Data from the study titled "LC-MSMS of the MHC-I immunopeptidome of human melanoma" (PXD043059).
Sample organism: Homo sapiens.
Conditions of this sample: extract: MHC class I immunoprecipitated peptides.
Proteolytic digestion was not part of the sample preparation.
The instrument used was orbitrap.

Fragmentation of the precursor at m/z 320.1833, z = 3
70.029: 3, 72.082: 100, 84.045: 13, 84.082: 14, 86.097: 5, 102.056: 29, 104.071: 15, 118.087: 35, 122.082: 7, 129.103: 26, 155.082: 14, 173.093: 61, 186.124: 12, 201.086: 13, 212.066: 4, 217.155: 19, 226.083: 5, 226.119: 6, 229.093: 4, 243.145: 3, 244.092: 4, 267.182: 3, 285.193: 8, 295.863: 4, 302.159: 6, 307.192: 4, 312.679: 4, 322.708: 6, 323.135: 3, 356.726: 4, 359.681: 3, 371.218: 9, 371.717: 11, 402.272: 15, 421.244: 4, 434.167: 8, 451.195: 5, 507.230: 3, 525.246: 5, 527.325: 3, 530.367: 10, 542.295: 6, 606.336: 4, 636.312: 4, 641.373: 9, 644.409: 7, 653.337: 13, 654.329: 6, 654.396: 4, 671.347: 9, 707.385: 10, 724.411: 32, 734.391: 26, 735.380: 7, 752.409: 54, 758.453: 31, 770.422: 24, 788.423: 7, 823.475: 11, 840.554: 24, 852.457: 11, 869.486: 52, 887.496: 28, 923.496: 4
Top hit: AENNKGKVV, 99%
PTMs: none
Molecular formula: C40H71N13O14
Calculated mass: 957.5243 Da
Mass error: +3.9 ppm
Share of listed intensity explained: 54%
Protein: Deoxyribonuclease TATDN1 (TATDN1, Q6P1N9)
Neutral mass: 957.528 Da
Residues the ladder does not order: G6-K7
Peak annotations: imm. V at 72.082, imm. E-H2O at 84.045, imm. K-NH3 at 84.082, imm. E at 102.056, y1 at 118.087, a2 at 173.093, internal KG at 186.124, b2 at 201.086, y2 at 217.155, internal EN-H2O at 226.083, internal NN at 229.093, internal NK at 243.145, internal EN at 244.092, internal GKV at 285.193, y6++ at 322.708, y7-NH3++ at 371.218, y4 at 402.272, y5 at 530.367, y6 at 644.409, y7 at 758.453, y8-H2O at 869.486, y8 at 887.496